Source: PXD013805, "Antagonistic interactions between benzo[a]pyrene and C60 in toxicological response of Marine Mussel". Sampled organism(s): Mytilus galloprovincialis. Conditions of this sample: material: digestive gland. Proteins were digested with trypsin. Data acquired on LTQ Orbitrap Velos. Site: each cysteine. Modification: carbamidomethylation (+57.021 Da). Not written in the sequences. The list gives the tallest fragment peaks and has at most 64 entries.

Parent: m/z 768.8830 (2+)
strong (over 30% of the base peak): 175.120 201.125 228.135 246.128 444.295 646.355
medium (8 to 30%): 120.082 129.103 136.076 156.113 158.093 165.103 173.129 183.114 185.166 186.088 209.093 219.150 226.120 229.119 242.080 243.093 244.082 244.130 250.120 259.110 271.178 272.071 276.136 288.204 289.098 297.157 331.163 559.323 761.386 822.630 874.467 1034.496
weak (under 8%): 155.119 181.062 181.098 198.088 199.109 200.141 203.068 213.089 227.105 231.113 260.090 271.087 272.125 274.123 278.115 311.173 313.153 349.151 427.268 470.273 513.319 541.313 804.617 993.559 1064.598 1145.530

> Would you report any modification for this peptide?
Yes, modified as follows: deamidation on N10.

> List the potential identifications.
- AGVFQCIDSN[+0.9840]GVIR (99%)

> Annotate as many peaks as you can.
imm F 120.082
y1-NH3 158.093
y1 175.120
a3 200.141
internal ID-CO 201.125
internal DS 203.068
b3 228.135
internal ID 229.119
internal SN[+0.9840]G-H2O 242.080
internal CI-CO 246.128
internal SN[+0.9840]G 260.090
y2-NH3 271.178
internal N[+0.9840]GV 272.125
internal CI 274.123
internal FQ 276.136
y2 288.204
internal QC 289.098
y4-NH3 427.268
y4 444.295
y5 559.323
y6 646.355
y7 761.386
y8 874.467
y9 1034.496
y10-NH3 1145.530

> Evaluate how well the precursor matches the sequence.
The deviation from the calculated m/z of 768.8774 is +7.3 ppm.

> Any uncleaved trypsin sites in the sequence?
Count: 0.